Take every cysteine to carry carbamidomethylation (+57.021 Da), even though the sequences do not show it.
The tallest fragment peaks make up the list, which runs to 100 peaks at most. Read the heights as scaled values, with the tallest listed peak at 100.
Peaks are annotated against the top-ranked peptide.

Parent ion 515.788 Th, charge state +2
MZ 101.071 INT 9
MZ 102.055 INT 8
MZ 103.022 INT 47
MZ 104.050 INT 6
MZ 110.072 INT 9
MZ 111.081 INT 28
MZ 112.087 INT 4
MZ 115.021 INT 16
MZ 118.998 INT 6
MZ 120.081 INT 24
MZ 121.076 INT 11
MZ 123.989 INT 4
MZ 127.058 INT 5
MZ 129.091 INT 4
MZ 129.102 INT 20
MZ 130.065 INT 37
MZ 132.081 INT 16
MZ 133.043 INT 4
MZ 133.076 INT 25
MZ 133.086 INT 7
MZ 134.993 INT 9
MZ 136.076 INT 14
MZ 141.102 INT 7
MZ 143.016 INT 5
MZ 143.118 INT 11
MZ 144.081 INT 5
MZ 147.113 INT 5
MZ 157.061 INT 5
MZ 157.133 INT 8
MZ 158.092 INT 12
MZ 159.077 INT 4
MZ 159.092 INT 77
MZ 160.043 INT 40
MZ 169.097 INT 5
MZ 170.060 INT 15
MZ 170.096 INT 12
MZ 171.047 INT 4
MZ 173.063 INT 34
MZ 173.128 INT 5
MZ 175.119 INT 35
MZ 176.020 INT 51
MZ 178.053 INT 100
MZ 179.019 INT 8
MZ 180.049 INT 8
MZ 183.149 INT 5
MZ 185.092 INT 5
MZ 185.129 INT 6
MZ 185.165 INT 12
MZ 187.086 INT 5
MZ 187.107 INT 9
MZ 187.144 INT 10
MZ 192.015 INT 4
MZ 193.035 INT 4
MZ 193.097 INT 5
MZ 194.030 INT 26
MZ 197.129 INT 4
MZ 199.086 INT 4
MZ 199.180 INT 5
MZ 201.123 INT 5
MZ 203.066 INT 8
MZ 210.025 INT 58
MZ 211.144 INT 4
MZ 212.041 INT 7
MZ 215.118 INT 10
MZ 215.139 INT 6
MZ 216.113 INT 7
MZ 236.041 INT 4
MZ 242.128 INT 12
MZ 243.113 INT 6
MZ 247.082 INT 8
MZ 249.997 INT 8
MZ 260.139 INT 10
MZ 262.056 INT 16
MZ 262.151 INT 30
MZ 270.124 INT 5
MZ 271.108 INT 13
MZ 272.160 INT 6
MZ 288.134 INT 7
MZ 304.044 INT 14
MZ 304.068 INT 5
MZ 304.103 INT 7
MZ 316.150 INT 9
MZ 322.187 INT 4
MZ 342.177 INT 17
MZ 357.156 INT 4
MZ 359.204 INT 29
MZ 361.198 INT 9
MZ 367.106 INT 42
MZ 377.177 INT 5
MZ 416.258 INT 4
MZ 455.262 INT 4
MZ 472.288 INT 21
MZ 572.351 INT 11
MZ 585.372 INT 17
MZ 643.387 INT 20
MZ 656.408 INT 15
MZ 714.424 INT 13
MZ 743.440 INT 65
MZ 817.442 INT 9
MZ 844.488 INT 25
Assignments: 175.119 is y(1) | 262.151 is y(2) | 359.204 is y(3) | 472.288 is y(4) | 585.372 is y(5) | 656.408 is y(6) | 743.440 is y(7) | 844.488 is y(8) | 288.134 is b(2) | 158.092 is y(1)-NH3 | 342.177 is y(3)-NH3 | 455.262 is y(4)-NH3 | 270.124 is b(2)-H2O | 357.156 is b(3)-H2O | 260.139 is a(2) | 272.160 is int(SAI) | 112.087 is imm(R-NH3) | 159.092 is imm(W)
Best match: WTSAILPSR
Posterior probability: 99%
Mods: none; Monoisotopic mass: 1029.5607 Da; Bonds covered: 8 of 8; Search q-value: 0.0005; Precursor neutral mass: 1029.561 Da

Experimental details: The material is from Macrostomum lignano. Recorded for this sample: strain: DV1; material: adhesive footprints. Proteins were proteolysed with trypsin. MS/MS on Q Exactive, fragmentation by HCD.